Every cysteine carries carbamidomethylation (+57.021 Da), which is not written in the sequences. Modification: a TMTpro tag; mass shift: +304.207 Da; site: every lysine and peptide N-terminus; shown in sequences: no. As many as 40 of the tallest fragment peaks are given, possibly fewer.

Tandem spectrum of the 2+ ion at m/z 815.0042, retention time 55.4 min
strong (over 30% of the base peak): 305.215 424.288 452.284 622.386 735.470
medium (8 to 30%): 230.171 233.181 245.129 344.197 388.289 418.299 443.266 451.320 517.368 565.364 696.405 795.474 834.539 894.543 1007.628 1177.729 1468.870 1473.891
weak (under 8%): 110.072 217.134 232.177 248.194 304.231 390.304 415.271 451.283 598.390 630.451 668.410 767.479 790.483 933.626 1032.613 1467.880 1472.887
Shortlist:
1. FPFVVLGNK - high, 99%
Chemical formula: C67[13C]14H127N13[15N]4O17
Calculated monoisotopic mass: 1627.9947 Da
Mass error: -0.5 ppm
Cleavages seen: 7 of 8
Measured neutral mass: 1627.994 Da
Order not fixed by the main ion series: P2-F3
Peak assignments:
452.284  b1
424.288  a1
622.386  y3
305.215  cleaved tag
735.470  y4
451.320  y1
1177.729  y8
795.474  b4
834.539  y5
344.197  int(PFV)
894.543  b5
696.405  b3
245.129  int(PF)
565.364  y2
443.266  int(PFVV)
1007.628  b6
767.479  a4
668.410  a3
217.134  int(PF-CO)

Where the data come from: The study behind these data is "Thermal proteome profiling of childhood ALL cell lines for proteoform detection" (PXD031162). The sample was taken from Homo sapiens. Digestion of the proteins employed trypsin. Instrument and fragmentation method: Q Exactive HF, HCD.